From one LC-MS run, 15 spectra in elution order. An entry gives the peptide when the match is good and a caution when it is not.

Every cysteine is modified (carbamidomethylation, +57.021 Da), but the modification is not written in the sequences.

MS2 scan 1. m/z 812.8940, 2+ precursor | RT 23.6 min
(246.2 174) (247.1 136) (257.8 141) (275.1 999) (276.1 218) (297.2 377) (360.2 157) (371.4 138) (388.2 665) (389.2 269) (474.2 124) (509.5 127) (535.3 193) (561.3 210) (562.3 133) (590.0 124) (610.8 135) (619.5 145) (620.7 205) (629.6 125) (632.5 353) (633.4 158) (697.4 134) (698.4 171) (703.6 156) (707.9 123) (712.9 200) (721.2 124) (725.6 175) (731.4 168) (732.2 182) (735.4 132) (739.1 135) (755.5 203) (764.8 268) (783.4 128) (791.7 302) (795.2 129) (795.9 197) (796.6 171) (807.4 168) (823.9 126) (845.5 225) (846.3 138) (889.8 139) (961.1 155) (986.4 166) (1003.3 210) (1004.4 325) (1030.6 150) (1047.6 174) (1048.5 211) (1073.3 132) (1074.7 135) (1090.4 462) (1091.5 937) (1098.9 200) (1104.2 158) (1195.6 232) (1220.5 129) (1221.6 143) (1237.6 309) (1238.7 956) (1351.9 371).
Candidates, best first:
1. NCLFSGTNVASGK[Carbamyl]AR [more likely than not, 70%]
Fragment matches: 246.2 y2, 275.1 b2, 360.2 a3, 388.2 b3, 474.2 y4 or y9^2, 535.3 b4, 561.3 y5, 619.5 y12^2, 632.5 y6, 633.4 y6 isotope, 731.4 y7, 845.5 y8, 846.3 y8 isotope, 1090.4 y11, 1237.6 y12

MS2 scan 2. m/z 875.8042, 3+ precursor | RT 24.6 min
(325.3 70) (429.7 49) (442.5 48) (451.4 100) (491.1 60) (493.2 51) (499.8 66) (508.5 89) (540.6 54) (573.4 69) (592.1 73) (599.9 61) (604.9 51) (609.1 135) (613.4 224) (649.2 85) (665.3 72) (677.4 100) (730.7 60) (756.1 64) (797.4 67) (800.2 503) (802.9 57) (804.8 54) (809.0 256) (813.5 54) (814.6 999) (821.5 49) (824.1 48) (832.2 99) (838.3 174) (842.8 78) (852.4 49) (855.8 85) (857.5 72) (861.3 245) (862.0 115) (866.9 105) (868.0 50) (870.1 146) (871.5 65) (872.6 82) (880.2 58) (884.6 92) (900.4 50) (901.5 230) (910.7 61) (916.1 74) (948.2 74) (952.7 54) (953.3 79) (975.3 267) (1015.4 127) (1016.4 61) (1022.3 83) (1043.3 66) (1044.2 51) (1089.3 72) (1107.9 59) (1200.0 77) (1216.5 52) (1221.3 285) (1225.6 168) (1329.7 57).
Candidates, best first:
1. IAPEEHPVLLTEAPLNPK[Carbamyl]SNREK [about even, 40%]
Fragment matches: 451.4 y7^2, 508.5 y8^2, 613.4 y10^2, 649.2 y11^2 or a6, 677.4 b6, 814.6 y21^3, 838.3 y22^3, 870.1 prec-H2O^3, 884.6 y7-NH3, 901.5 y7, 975.3 y17^2, 1015.4 y8, 1016.4 y8 isotope, 1221.3 y21^2, 1225.6 y10, 1329.7 b12

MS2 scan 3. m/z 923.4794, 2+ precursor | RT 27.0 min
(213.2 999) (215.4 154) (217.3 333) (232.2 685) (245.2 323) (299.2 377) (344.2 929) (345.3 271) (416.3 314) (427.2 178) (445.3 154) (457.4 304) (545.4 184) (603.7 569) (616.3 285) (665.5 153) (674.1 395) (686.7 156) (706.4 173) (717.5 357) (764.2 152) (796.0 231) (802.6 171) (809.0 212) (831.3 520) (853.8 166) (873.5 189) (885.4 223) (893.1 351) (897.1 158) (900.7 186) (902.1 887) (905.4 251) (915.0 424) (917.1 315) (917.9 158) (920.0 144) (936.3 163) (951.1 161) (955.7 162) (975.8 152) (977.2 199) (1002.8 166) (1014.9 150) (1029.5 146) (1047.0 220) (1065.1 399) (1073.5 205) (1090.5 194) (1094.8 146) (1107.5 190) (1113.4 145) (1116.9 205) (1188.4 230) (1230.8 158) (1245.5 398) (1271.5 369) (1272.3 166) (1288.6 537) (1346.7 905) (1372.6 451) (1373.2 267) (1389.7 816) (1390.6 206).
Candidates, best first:
1. VIMITGDNK[Carbamyl]NTAEAIGR [highly likely, 90%]
PTMs: carbamylation on K9
Error: +1.5 ppm
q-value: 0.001
Fragment matches: 213.2 b2, 232.2 y2, 344.2 b3, 345.3 y3, 416.3 y4, 457.4 b4, 545.4 y5, 616.3 y6, 717.5 y7, 831.3 y8, 1230.8 b11, 1288.6 y12, 1389.7 y13, 1390.6 y13 isotope

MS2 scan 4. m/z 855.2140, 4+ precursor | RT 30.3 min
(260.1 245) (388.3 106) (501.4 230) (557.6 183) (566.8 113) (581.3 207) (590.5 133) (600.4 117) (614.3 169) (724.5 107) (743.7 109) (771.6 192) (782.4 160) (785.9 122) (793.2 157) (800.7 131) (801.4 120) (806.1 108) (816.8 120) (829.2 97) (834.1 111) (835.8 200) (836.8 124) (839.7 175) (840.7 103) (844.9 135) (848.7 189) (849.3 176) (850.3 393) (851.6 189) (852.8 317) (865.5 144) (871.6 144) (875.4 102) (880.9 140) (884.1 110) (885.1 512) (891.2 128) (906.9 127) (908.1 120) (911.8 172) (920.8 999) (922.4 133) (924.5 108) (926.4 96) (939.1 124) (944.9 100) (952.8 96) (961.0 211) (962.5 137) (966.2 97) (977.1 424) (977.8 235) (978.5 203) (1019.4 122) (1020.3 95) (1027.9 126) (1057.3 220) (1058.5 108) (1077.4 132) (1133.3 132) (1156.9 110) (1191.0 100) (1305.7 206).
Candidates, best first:
1. LITHLVHTLKSGQIGVAAICN[Deamidated]GGGGSSGMVIQKL [more likely than not, 80%]
Fragment matches: 260.1 y2, 388.3 y3, 501.4 y4, 600.4 y5, 743.7 b21^3, 771.6 b14^2 or y7-NH3, 848.7 b26^3, 885.1 b17^2, 911.8 b18-H2O^2, 920.8 b18^2, 939.1 y20^2, 962.5 y9, 977.1 b19^2, 1019.4 y10, 1020.3 y10 isotope, 1057.3 b20^2, 1156.9 b10, 1305.7 y14

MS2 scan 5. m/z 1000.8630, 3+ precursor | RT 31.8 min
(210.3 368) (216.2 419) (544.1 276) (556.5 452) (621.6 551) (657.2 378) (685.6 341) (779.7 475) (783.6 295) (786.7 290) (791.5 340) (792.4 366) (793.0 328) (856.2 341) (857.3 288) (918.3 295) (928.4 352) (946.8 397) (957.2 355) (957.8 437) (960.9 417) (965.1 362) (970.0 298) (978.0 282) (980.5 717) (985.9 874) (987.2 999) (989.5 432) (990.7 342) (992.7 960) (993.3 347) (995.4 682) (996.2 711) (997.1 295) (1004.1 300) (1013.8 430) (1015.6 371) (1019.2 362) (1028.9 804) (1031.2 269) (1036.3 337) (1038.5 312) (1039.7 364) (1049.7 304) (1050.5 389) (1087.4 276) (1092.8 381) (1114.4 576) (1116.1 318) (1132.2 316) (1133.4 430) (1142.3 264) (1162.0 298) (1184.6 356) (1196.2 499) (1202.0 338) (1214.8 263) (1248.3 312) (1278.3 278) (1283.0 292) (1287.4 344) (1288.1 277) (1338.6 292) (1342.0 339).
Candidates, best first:
1. SKIVDILQSQGEITAMTGDGVNDAPALKK at M+1 [less likely, 30%]
Fragment matches: 216.2 b2, 556.5 y5, 783.6 b15-H2O^2, 792.4 b15^2, 1116.1 y22^2, 1184.6 y12

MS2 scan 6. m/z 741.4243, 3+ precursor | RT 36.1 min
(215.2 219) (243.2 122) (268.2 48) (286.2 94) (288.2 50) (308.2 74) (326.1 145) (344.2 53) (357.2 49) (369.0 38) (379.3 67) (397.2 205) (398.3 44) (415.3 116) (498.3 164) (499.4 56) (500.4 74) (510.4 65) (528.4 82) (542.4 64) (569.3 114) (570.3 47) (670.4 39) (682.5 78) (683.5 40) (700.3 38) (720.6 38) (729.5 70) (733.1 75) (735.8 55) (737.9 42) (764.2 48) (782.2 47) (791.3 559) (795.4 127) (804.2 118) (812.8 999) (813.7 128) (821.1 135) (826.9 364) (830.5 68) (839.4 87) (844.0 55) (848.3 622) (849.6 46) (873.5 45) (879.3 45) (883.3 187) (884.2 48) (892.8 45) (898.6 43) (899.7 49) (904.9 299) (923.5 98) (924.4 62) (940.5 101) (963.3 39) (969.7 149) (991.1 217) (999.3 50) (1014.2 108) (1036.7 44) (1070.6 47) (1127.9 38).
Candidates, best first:
1. EITALAPSTMK[Carbamyl]IKIIAPPER [more likely than not, 75%]
Fragment matches: 215.2 a2, 243.2 b2, 286.2 y2-H2O, 344.2 b3, 397.2 b4-H2O, 415.3 b4, 498.3 y4, 510.4 b5-H2O, 528.4 b5, 569.3 y5, 570.3 y5 isotope, 682.5 y6, 683.5 y6 isotope, 720.6 y12^2, 764.2 y13^2, 795.4 y7, 812.8 y14^2, 848.3 y15^2, 904.9 y16^2, 923.5 y8, 924.4 y8 isotope, 940.5 y17^2, 1036.7 y9

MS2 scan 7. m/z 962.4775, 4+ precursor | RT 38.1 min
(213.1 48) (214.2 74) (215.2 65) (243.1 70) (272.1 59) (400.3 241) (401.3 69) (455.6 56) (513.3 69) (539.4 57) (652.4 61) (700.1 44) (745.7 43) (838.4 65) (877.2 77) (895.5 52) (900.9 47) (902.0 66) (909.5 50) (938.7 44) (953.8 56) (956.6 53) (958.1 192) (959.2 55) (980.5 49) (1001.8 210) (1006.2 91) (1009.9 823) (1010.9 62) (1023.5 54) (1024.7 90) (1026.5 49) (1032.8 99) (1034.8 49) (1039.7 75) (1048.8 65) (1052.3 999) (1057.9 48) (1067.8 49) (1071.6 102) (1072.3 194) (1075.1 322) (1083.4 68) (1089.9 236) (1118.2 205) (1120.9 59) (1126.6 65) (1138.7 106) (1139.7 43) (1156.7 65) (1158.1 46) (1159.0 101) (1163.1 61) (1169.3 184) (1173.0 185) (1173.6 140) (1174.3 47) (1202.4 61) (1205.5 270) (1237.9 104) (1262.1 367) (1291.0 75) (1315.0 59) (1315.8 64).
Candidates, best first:
1. ELVQEMNPPKFEKTEDMSNLSFLNDASVLHNLR at M+1 [almost certain, 98%]
PTMs: none
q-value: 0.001
Fragment matches: 243.1 b2, 539.4 y4, 652.4 y5, 838.4 y7, 909.5 y8, 1001.8 y26^3, 1023.5 y18^2, 1024.7 y9, 1032.8 b27^3, 1138.7 y10 or y20^2, 1169.3 y30^3

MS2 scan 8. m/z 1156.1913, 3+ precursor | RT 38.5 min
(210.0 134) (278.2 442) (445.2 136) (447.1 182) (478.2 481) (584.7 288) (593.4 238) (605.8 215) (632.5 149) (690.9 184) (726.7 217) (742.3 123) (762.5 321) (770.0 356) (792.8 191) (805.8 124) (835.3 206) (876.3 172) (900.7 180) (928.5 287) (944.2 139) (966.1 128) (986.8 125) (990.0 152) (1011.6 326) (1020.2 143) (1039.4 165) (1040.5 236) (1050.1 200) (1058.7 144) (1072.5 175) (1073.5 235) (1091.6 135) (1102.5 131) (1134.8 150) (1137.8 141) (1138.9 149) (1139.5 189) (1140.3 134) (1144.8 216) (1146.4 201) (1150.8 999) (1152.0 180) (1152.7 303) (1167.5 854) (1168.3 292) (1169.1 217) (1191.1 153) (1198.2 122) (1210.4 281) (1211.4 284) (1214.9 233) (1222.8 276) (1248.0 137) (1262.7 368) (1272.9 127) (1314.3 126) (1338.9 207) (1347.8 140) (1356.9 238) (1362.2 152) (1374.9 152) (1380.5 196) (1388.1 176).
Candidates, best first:
1. FRCPEAMFQPSFLGMESAGIHETSYN[Deamidated]SIMK [almost certain, 98%]
PTMs: deamidation on N26
Error: +0.5 ppm
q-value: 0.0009
Fragment matches: 278.2 y2, 478.2 y4, 593.4 y5, 605.8 y10^2, 690.9 y12^2, 770.0 y14^2, 900.7 b15^2, 928.5 y17^2, 1039.4 b8, 1058.7 y19^2, 1072.5 b19^2, 1073.5 y9, 1139.5 a9, 1167.5 b9, 1168.3 b9 isotope, 1210.4 y10, 1214.9 y22^2

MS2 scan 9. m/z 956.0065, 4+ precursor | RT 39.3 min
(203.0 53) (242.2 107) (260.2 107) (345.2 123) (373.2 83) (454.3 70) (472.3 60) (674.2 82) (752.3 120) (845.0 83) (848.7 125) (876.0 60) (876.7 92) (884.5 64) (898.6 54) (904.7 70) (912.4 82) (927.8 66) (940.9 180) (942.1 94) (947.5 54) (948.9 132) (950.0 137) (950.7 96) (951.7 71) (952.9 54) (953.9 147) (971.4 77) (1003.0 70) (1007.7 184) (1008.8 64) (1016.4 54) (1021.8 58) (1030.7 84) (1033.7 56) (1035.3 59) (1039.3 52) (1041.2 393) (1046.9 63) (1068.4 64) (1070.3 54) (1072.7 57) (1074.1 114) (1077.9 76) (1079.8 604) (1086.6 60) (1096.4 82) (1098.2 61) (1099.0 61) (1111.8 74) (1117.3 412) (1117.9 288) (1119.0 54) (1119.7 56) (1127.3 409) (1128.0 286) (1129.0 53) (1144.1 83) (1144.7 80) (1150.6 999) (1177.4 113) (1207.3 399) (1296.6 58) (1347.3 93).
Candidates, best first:
1. TTGIVLDTGDGVTHTVPIYEGYALPHAIQRLDLAGR at M+1 [highly likely, 90%]
PTMs: none
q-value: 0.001
Fragment matches: 242.2 b3-H2O, 260.2 b3, 373.2 b4, 454.3 b5-H2O, 472.3 b5, 674.2 y12^2, 876.0 y16^2, 940.9 y17^2, 950.0 y26^3, 1007.7 b29^3 or y28^3, 1030.7 b11, 1041.2 y29^3, 1117.3 y31^3, 1127.3 y20^2

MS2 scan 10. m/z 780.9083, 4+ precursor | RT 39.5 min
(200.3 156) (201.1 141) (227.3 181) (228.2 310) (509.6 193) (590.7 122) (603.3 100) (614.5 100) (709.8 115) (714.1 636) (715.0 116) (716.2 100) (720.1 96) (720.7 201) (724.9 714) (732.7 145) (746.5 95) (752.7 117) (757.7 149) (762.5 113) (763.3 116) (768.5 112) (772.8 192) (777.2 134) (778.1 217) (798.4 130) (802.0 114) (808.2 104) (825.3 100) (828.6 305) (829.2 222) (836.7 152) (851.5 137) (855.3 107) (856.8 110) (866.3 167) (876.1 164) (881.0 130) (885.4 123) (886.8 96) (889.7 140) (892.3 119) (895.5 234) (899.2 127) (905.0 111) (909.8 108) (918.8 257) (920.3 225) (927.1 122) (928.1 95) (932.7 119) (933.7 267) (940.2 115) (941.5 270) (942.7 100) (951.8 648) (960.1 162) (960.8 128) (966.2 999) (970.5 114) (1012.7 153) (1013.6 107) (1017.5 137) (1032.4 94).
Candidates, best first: not identified

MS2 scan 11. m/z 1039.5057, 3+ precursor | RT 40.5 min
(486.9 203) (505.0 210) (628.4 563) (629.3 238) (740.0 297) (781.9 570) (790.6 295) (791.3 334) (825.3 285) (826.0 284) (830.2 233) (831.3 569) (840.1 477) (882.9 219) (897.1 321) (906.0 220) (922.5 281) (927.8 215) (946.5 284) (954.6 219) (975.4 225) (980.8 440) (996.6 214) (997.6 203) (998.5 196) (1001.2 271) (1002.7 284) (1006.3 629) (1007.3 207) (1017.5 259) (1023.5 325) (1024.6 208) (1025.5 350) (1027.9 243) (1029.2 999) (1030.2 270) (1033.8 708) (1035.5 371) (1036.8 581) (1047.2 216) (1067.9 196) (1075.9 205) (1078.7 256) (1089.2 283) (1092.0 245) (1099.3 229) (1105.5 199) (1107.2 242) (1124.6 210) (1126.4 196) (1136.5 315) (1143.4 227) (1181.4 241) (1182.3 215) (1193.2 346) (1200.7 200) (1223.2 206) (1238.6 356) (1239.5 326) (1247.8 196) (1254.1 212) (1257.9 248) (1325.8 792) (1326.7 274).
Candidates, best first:
1. CDIDIRKDLYAN[Deamidated]TVLSGGTTMYPGIADR [less likely, 25%]
2. CDIDIR[Deamidated]KDLYANTVLSGGTTMYPGIADR [less likely, 15%]
Too few site-determining ions to place the modification firmly.
Fragment matches, taking the likeliest candidate: 628.4 y6, 629.3 y6 isotope, 740.0 b12^2, 790.6 b13^2, 791.3 y7, 840.1 b14^2, 922.5 y8, 1023.5 y9, 1024.6 y9 isotope, 1033.8 prec-H2O^3, 1124.6 y10, 1238.6 y12, 1239.5 y12 isotope, 1325.8 y13, 1326.7 y13 isotope

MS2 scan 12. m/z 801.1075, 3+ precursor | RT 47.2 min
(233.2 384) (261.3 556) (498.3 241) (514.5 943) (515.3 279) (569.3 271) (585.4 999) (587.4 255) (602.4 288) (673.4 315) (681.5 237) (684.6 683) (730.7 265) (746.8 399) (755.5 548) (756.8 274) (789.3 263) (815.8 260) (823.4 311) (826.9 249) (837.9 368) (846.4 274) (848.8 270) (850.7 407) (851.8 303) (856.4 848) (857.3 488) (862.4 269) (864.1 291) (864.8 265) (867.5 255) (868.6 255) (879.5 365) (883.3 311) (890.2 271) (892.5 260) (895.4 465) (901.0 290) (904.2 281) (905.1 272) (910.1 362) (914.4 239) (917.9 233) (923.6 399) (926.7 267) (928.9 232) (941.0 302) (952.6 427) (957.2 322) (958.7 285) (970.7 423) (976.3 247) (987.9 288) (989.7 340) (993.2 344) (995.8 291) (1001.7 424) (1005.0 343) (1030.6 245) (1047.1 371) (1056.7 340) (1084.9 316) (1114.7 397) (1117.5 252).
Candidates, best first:
1. FLIDLASGGTAAAVSK[Carbamyl]TAVAPIER [highly likely, 90%]
PTMs: carbamylation on K16
Error: -0.3 ppm
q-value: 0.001
Fragment matches: 233.2 a2, 261.3 b2, 514.5 y4, 515.3 y4 isotope, 585.4 y5, 602.4 b5, 673.4 b6, 684.6 y6, 755.5 y7, 957.2 y20^2, 993.2 b21^2, 1114.7 y10

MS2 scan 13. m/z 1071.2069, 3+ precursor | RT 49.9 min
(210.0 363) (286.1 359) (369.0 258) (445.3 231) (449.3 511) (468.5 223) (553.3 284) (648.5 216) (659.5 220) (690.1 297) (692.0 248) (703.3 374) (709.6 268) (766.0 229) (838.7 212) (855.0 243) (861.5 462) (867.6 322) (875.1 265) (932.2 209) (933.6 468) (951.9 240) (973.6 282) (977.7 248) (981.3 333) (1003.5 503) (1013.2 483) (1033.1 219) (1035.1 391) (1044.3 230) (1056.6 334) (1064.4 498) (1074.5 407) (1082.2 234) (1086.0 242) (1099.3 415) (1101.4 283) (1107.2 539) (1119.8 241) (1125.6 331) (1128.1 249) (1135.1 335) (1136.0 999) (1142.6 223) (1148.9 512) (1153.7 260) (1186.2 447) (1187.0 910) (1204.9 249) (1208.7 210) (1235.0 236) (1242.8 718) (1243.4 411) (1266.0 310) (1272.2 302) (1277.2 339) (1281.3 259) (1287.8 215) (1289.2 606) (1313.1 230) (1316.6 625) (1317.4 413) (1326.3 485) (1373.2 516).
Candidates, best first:
1. DTSYLFITGPDVVKAVTNEEVTQEELGGAK at M+1 [highly likely, 85%]
PTMs: none
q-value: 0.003
Fragment matches: 286.1 b3-H2O, 445.3 y5, 703.3 y7, 932.2 y9, 951.9 y18^2, 1107.2 y21^2, 1136.0 y22^2, 1142.6 y11-H2O, 1186.2 y23^2, 1242.8 y24^2, 1316.6 y25^2, 1373.2 y26^2

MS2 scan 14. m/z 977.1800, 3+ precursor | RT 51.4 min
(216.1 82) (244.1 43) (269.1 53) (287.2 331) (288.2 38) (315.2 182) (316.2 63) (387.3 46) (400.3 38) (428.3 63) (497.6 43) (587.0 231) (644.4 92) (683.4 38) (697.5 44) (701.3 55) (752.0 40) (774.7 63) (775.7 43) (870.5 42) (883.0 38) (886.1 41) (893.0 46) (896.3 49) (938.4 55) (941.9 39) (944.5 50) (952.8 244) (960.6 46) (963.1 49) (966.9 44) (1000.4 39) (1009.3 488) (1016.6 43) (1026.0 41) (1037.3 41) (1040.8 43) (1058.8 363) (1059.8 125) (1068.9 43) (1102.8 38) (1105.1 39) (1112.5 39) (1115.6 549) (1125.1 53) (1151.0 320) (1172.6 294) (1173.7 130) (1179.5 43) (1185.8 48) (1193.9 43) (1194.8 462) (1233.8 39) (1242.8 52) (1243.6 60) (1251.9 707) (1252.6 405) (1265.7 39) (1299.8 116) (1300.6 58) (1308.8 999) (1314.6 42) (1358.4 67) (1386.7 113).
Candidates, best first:
1. ASGVIDSALVLNQLTCN[Deamidated]GVLEGIRICR [highly likely, 85%]
PTMs: deamidation on N17
Error: +0.7 ppm
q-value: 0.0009
Fragment matches: 216.1 b3, 287.2 a4, 315.2 b4, 428.3 b5, 587.0 y10^2, 644.4 y11^2, 683.4 b8-H2O, 701.3 b8, 870.5 b17-H2O^2, 952.8 y16^2, 1009.3 y17^2, 1016.6 y8, 1058.8 y18^2, 1115.6 y9, 1151.0 y20^2, 1172.6 y10, 1173.7 y10 isotope, 1251.9 y22^2, 1386.7 y25^2

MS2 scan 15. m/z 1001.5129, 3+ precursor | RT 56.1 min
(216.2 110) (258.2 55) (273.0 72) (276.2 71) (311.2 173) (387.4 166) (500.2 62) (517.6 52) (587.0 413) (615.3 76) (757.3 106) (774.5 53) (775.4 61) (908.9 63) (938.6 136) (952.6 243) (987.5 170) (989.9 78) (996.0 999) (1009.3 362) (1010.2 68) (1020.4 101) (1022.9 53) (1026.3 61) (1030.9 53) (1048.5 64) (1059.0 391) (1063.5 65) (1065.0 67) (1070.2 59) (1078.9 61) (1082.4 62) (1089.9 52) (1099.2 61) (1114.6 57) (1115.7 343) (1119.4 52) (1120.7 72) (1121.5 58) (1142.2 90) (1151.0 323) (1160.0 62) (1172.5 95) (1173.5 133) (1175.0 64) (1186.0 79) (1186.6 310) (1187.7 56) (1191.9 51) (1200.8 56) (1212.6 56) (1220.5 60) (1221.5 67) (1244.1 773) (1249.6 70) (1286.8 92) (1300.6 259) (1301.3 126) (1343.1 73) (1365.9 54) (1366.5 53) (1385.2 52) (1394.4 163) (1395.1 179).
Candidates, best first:
1. QSGMIDAALVLNQLTCN[Deamidated]GVLEGIRICR [highly likely, 90%]
PTMs: deamidation on N17
Error: +0.7 ppm
Fragment matches: 216.2 b2, 273.0 b3, 500.2 b5-NH3, 587.0 y10^2, 615.3 b6-NH3, 757.3 b8-NH3 or y6-NH3, 952.6 y16^2, 996.0 prec-H2O^3, 1009.3 y17^2, 1059.0 y18^2, 1115.7 y9, 1151.0 y20^2, 1172.5 y10, 1244.1 y22^2, 1300.6 y23^2, 1365.9 y24^2, 1394.4 y25^2

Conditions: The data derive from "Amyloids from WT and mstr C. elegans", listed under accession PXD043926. Sample species: Caenorhabditis elegans. Young adult worms homogenized in NP-40 lysis buffer, Benzonase-treated; insoluble pellet washed, amyloids recovered in water washes and salted out with 200 mM NaCl; trypsin and chymotrypsin digestion; Orbitrap Fusion Lumos LC-MS/MS. Recorded for this sample: strain: N2; genotype: wild type; material: whole worms; time: young adult; extract: amyloid enrichment (water-recovered, NaCl-precipitated insoluble fraction). Digested with trypsin. For these measurements the instrument was Orbitrap Fusion Lumos and fragmentation was done by HCD. The fragment scans are low resolution (about ±0.5 m/z).